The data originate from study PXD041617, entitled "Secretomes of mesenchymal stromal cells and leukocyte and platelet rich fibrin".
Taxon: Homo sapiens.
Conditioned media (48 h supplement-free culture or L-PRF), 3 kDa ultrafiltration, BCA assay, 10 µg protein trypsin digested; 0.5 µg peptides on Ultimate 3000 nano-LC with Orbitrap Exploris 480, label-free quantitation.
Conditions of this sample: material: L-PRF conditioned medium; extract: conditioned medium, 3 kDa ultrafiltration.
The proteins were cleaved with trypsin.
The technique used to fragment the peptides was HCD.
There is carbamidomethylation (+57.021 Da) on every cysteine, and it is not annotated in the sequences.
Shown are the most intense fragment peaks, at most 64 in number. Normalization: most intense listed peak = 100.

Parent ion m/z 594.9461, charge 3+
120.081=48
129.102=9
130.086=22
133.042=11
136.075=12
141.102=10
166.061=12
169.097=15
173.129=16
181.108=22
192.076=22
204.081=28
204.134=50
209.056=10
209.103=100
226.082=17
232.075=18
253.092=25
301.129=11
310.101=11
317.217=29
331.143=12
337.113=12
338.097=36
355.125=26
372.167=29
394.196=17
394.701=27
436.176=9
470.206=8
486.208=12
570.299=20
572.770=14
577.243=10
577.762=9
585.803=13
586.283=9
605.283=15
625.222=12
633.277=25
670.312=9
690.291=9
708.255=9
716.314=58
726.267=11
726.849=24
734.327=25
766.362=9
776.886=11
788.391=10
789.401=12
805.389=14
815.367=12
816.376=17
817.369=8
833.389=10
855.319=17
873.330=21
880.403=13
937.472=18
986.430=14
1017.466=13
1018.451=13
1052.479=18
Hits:
1. CAVLGQHHNYQNWR: 0.90
Mods: only the fixed ones | Calculated mass: 1781.8169 Da | Error: -0.2 ppm | Matched intensity: 15% | Bonds covered: 7 of 13 | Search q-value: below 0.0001 | Order not fixed by the main ion series: C1-A2, G5-Q6, Y10-R14
Marked peaks: 880.40: y6, 577.76: y8(2+), 670.31: y10(2+), 726.85: y11(2+), 232.08: b2, 331.14: b3, 766.36: b7, 1017.47: b9, 633.28: y9-NH3(2+), 133.04: a1, 204.08: a2, 136.08: Y immonium